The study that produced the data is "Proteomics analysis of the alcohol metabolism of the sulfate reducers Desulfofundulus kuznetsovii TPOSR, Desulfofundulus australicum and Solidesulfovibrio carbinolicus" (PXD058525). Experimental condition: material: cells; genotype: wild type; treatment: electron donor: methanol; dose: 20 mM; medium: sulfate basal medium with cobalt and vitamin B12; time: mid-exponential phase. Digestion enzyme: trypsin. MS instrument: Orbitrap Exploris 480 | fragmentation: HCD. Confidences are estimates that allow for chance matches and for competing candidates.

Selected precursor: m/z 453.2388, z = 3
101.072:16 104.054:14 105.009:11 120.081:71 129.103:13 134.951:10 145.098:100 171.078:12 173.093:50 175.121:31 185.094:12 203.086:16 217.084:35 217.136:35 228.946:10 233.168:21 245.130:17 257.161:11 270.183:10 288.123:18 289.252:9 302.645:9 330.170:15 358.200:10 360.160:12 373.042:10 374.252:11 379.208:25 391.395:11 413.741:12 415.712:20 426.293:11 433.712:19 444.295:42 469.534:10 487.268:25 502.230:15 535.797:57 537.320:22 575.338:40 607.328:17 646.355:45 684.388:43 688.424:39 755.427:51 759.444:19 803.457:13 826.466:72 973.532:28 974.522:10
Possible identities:
* TADPFAAFYAKR | near certain, 99%
Calculated mass: 1356.6826 Da; Error: +8.8 ppm; Share of listed intensity explained: 52%; Bonds covered: 9 of 11; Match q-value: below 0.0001; Residues whose order the peaks leave open: T1-A2, A10-K11
Labelled peaks: imm F 120.081 | a_2 145.098 | b_2 173.093 | y_1 175.121 | internal PF-CO 217.136 | internal PF 245.130 | b_3 288.123 | internal DPF 360.160 | y_3 374.252 | y_8 2+ 487.268 | y_9 2+ 535.797 | y_4 537.320 | y_5 684.388 | y_6 755.427 | y_7 826.466 | y_8 973.532